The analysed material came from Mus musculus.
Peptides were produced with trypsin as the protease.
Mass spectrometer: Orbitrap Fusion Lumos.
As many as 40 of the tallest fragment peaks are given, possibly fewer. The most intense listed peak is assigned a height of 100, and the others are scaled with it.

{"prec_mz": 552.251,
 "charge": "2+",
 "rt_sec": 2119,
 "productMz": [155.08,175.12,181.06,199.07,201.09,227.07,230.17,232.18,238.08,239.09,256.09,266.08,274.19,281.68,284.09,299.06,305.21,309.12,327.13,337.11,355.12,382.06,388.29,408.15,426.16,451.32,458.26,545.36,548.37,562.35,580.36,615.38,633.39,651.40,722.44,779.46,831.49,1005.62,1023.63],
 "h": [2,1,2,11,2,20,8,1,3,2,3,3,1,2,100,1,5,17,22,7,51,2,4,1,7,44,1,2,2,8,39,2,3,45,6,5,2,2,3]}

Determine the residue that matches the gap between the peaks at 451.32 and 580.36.
That is a gap of 129.04, so it matches glutamate (E) (residue mass 129.04).

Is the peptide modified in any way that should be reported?
Yes (acetylation on the N-terminus, phosphorylation on S1 and a TMTpro tag on K7).

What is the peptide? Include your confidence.
#1 [+42.0106]-S[+79.9663]DGAAEK[+304.2071] (confident)

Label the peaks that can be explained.
y1 451.32, y2 580.36, y3 651.40, y4 722.44, y5 779.46, b3 382.06, y2-18 562.35, y3-18 633.39, b2-98 227.07, b3-98 284.09, b4-98 355.12, b5-98 426.16, internal-AE 201.09, cleaved tag 305.21